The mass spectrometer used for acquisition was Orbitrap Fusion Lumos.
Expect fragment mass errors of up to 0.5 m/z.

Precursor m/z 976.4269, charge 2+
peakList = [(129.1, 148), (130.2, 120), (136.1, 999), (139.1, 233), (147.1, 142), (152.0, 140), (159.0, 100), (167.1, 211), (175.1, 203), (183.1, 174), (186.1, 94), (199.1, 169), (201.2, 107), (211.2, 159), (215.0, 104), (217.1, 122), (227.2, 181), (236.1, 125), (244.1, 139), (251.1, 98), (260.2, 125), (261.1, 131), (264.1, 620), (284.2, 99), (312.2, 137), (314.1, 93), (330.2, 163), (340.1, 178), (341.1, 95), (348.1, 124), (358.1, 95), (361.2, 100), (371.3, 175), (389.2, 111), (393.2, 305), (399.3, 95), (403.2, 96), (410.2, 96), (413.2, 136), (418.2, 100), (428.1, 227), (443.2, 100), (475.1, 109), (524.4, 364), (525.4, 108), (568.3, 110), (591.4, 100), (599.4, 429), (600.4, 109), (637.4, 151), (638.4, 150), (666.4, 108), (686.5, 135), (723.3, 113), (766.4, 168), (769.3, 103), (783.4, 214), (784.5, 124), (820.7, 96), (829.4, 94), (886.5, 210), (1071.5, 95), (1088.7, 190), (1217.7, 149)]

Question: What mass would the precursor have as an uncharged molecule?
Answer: 1950.839 Da = 2 × (m/z − 1.00728).

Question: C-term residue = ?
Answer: Lysine [K].

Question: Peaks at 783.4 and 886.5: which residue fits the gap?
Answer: Gap: 103.1 | Match: cysteine (C) | Residue mass: 103.0

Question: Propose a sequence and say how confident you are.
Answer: S[Phospho]PPEMLESDCPSPLELK (confidence 98%)

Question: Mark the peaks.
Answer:
- y_1, 147.1
- y_2, 260.2
- y_3, 389.2
- y_5, 599.4
- y_6, 686.5
- y_7, 783.4
- y_8, 886.5
- y_10, 1088.7
- y_11, 1217.7
- y_1-H2O, 129.1
- y_3-H2O, 371.3
- b_2-H3PO4, 167.1
- b_3-H3PO4, 264.1
- b_4-H3PO4, 393.2
- b_5-H3PO4, 524.4
- b_6-H3PO4, 637.4
- b_7-H3PO4, 766.4
- b_10-H3PO4, 1071.5
- b_5-H3PO4 iso1, 525.4
- y_5 iso1, 600.4
- y_7 iso1, 784.5

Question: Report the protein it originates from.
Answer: Dual specificity calcium/calmodulin-dependent 3',5'-cyclic nucleotide phosphodiesterase 1B (Pde1b, Q01065), residues 7 to 23.

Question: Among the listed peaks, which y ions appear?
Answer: y1, y2, y3, y5, y6, y7, y8, y10 and y11.